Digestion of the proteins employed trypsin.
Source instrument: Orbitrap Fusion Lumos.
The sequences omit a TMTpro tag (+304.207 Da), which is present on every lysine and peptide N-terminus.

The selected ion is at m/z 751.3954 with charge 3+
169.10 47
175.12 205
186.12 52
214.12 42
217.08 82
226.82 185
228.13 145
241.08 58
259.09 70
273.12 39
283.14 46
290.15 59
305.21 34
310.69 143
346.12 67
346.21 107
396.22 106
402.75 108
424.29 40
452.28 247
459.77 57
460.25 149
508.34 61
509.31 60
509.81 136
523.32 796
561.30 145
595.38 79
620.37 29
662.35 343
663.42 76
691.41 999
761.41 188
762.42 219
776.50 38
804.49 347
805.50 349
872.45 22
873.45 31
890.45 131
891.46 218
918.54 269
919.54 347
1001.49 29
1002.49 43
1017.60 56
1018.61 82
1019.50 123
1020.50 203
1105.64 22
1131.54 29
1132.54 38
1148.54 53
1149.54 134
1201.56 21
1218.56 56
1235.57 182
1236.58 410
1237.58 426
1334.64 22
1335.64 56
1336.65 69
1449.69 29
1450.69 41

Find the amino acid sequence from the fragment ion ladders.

The precursor ion (m/z 751.3954, charge 3+) has a neutral mass of 2251.164 Da.

In the y series, reading runs from the C-terminus and begins at water plus a proton (19.018):
y1 175.12: +156.10 = R
y2 290.15: +115.03 = D
y? 561.30: +271.15 = a stretch that the mass alone does not identify
y? 662.35: +101.05 = T
y? 761.41: +99.06 = V
y? 890.45: +129.04 = E
y? 1019.50: +129.05 = E
y? 1148.54: +129.04 = E
y? 1235.57: +87.03 = S
y? 1334.64: +99.07 = V
How far from the last y ion to MH+? 917.53 = a stretch that the mass alone does not identify

b series from the N-terminal end, starting value H+ (1.007):
b1 452.28: +451.27 = F with the terminal +304.21
b2 523.32: +71.04 = A
b3 620.37: +97.05 = P
b4 691.41: +71.04 = A
b5 804.49: +113.08 = L/I
b6 918.54: +114.05 = N
b7 1017.60: +99.06 = V

Result: FAPALNVSEEEVT[gap 271.15]DR, incomplete where a mass is shown. L is written for L/I.

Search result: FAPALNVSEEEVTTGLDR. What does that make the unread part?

271.15 Da is TGL, whose residues add up to 271.153.
Peptide mass: 2251.166 Da (calculated).

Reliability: firm
Annotated peaks: internal-AP (169.10) | y1+ (175.12) | internal-NV-CO (186.12) | internal-NV (214.12) | internal-SE (217.08) | internal-LN (228.13) | internal-EE-H2O (241.08) | internal-EE (259.09) | y2-NH3+ (273.12) | y2+ (290.15) | tag ion (305.21) | internal-SEE (346.12) | internal-PALN (396.22) | a1+ (424.29) | b1+ (452.28) | b2+ (523.32) | y5+ (561.30) | b3+ (620.37) | y6+ (662.35) | a4+ (663.42) | b4+ (691.41) | y7+ (761.41) | a5+ (776.50) | b5+ (804.49) | b5+ 13C (805.50) | y8-H2O+ (872.45) | y8+ (890.45) | b6+ (918.54) | y9-H2O+ (1001.49) | b7+ (1017.60) | y9+ (1019.50) | y10+ (1148.54) | y11+ (1235.57) | y12+ (1334.64)